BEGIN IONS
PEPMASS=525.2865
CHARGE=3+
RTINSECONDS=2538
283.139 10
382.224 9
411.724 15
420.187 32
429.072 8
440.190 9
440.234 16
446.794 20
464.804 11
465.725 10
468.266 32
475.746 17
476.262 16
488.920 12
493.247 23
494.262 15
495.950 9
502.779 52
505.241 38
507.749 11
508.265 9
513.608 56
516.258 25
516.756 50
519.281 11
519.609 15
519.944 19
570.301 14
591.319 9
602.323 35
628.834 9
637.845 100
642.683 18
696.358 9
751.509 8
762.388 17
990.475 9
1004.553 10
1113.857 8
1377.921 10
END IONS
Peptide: GNKAAQPGSGKGKVQF, good, 90%
Monoisotopic mass: 1572.8372 Da | Precursor mass error: +0.3 ppm | Bond coverage: 6 of 15 | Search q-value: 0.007 | Order not shown by the fragments: G1-N2, A5-Q6, P7-S9, G10-K13, V14-F16
Fragment annotation: 283.139 b(3)-NH3, 382.224 y(7)^2+, 468.266 y(14)^3+, 494.262 y(10)-NH3^2+, 502.779 y(10)^2+, 519.281 precursor-H2O^3+, 519.609 precursor-NH3^3+, 519.944 precursor-NH3^3+ isotope, 570.301 b(6), 591.319 b(13)^2+, 602.323 y(12)^2+, 628.834 y(13)-H2O^2+, 637.845 y(13)^2+, 1004.553 y(10)

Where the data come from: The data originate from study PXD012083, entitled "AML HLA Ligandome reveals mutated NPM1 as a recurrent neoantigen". Sample from Homo sapiens. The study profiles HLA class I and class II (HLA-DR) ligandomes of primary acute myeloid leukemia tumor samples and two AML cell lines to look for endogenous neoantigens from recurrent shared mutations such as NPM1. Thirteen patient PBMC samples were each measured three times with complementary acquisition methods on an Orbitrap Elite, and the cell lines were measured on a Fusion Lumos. The sample: material: peripheral blood mononuclear cells; clinical group: acute myeloid leukemia; extract: HLA-bound peptides (immunoprecipitation). Proteolytic digestion was not part of the sample preparation. Fragmentation = CID.